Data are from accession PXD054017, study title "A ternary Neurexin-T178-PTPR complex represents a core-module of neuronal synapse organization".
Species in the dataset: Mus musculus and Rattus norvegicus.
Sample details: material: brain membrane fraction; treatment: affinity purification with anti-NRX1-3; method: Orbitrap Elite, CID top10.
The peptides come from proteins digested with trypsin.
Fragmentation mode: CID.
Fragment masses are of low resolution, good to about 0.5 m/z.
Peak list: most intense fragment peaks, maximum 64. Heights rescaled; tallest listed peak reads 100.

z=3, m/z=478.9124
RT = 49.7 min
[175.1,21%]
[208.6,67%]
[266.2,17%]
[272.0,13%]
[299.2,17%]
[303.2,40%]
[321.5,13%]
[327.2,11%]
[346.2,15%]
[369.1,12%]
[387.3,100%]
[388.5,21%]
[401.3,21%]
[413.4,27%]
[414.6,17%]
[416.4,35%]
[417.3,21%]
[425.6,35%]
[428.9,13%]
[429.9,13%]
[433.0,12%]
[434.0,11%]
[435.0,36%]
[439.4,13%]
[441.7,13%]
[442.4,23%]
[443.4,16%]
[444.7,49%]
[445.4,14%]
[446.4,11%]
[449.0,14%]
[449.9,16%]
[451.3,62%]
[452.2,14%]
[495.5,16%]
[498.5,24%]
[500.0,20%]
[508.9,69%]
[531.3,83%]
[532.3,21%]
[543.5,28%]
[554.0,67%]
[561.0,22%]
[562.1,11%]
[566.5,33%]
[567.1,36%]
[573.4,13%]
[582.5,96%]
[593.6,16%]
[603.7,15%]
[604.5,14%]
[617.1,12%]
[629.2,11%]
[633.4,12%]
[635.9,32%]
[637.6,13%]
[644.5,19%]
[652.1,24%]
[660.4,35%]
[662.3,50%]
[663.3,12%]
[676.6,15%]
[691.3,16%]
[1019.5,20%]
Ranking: {"(fo)-NEFKDLEDIKR": "85%"}
PTMs: formylation on the N-terminus; Elemental formula: C62H99N17O22; Calculated monoisotopic mass: 1433.7151 Da; Intensity explained: 45%; Bonds covered: 9 of 10; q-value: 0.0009; Measured neutral mass: 1433.715 Da; Residues whose order the peaks leave open: N1-E2
Labelled peaks:
[175.1,21%] = y1+
[208.6,67%] = y3++
[266.2,17%] = y4++
[272.0,13%] = b2+
[299.2,17%] = unassigned
[303.2,40%] = y2+
[321.5,13%] = unassigned
[327.2,11%] = unassigned
[346.2,15%] = unassigned
[369.1,12%] = unassigned
[387.3,100%] = y6++
[388.5,21%] = unassigned
[401.3,21%] = unassigned
[413.4,27%] = unassigned
[414.6,17%] = unassigned
[416.4,35%] = y3+
[417.3,21%] = unassigned
[425.6,35%] = unassigned
[428.9,13%] = unassigned
[429.9,13%] = unassigned
[433.0,12%] = unassigned
[434.0,11%] = unassigned
[435.0,36%] = unassigned
[439.4,13%] = unassigned
[441.7,13%] = unassigned
[442.4,23%] = unassigned
[443.4,16%] = unassigned
[444.7,49%] = y7++
[445.4,14%] = unassigned
[446.4,11%] = unassigned
[449.0,14%] = unassigned
[449.9,16%] = unassigned
[451.3,62%] = unassigned
[452.2,14%] = unassigned
[495.5,16%] = unassigned
[498.5,24%] = unassigned
[500.0,20%] = unassigned
[508.9,69%] = y8++
[531.3,83%] = y4+
[532.3,21%] = y4+ 13C
[543.5,28%] = unassigned
[554.0,67%] = unassigned
[561.0,22%] = unassigned
[562.1,11%] = unassigned
[566.5,33%] = unassigned
[567.1,36%] = b9++
[573.4,13%] = unassigned
[582.5,96%] = y9++
[593.6,16%] = unassigned
[603.7,15%] = unassigned
[604.5,14%] = unassigned
[617.1,12%] = unassigned
[629.2,11%] = unassigned
[633.4,12%] = unassigned
[635.9,32%] = unassigned
[637.6,13%] = unassigned
[644.5,19%] = unassigned
[652.1,24%] = unassigned
[660.4,35%] = y5+
[662.3,50%] = b5+
[663.3,12%] = b5+ 13C
[676.6,15%] = unassigned
[691.3,16%] = unassigned
[1019.5,20%] = b8+